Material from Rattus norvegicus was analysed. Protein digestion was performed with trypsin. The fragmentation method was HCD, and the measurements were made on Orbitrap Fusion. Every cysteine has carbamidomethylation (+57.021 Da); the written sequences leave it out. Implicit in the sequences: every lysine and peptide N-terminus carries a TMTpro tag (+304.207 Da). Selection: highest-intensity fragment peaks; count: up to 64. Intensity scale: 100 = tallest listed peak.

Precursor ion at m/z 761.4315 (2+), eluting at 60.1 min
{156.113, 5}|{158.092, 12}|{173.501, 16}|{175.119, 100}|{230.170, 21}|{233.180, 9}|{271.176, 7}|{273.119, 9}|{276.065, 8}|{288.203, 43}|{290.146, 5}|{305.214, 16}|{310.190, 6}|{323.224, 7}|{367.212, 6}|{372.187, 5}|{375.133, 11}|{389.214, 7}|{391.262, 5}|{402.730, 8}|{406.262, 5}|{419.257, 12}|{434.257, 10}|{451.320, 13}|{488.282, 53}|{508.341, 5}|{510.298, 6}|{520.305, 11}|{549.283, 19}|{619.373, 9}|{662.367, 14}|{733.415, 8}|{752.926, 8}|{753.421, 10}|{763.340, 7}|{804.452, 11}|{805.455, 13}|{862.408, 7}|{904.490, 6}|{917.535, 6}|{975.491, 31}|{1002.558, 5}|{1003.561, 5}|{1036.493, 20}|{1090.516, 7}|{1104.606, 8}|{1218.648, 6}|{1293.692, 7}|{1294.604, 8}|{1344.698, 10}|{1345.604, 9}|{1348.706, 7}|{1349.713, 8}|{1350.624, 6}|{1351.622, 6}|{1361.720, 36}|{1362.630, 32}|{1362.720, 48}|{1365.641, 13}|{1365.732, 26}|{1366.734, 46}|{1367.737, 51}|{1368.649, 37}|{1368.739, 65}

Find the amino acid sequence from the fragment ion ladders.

Precursor neutral mass is 1520.848 Da (m/z 761.4315, charge state 2+).

y series read C-terminus first; origin at water plus a proton (19.018):
y1 175.119: +156.101 = R
y2 288.203: +113.084 = L/I
y 1002.558: +714.355 = an unassigned stretch
Last y ion to MH+: 519.30 = maybe N + T, or Q + S, after taking off the terminal +304.21; order not shown

b ladder from the N-terminus, baseline proton = 1.007:
b1 419.257: +418.250 = N with the terminal +304.21
b2 520.305: +101.048 = T
b3 619.373: +99.068 = V
b4 733.415: +114.042 = N
b5 804.452: +71.037 = A
b6 917.535: +113.083 = L/I

Between the cleavages of b 917.535 and y 288.203, by the precursor mass: 317.13 = maybe M + W; order not shown

These steps get as far as NTVNAL<317.13>LR, leaving the gaps open. Each L may be isoleucine.

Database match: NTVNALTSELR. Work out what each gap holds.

TSE weighs 317.122, for the gap of 317.13.
The peptide's calculated mass is 1520.848 Da.

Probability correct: 99%
Fragment assignments: y1-NH3 (158.09), y1 (175.12), y2-NH3 (271.18), y2 (288.20), tag ion (305.21), a1 (391.26), b1 (419.26), b2 (520.31), b3 (619.37), b4 (733.42), b5 (804.45), b6 (917.54), y9 (1002.56), y9 isotope (1003.56)